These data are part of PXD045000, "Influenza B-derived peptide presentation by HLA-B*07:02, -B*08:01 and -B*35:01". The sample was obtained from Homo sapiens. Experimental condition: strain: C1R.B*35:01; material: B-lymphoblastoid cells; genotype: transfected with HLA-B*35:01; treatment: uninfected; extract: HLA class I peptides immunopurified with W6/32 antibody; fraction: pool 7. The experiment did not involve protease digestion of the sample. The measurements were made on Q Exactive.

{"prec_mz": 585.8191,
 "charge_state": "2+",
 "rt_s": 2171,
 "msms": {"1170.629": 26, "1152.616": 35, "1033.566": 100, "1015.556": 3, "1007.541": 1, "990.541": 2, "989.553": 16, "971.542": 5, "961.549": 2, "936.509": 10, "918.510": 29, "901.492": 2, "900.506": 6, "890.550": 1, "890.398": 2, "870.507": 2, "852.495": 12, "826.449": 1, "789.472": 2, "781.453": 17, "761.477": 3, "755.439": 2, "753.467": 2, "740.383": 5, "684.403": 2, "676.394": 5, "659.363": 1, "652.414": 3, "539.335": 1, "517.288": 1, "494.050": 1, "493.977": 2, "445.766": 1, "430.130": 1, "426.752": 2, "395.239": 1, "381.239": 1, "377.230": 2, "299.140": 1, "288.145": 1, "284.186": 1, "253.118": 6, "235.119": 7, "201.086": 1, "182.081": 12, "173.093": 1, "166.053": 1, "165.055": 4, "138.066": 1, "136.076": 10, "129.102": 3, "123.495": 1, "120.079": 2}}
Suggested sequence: HPARLTIEAY (0.99)
Mods: none
Elemental formula: C53H83N15O15
Mass error: +3.7 ppm
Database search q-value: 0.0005
From protein: Dystonin (DST, Q03001)
Protein positions: 770-779
Protein's organism: Homo sapiens
Interpreted peaks: imm. Y at 136.076, EA-CO internal at 173.093, y1 at 182.081, EA internal at 201.086, b2 at 235.119, y2 at 253.118, b3-H2O at 288.145, b7^2 at 395.239, y9^2 at 517.288, PARLTI internal at 652.414, b6-NH3 at 659.363, b6 at 676.394, a7 at 761.477, b7 at 789.472, b8-H2O at 900.506, b8-NH3 at 901.492, b8 at 918.510, y8 at 936.509, b9-H2O at 971.542, b9 at 989.553, y9-H2O at 1015.556, y9 at 1033.566, precursor at 1170.629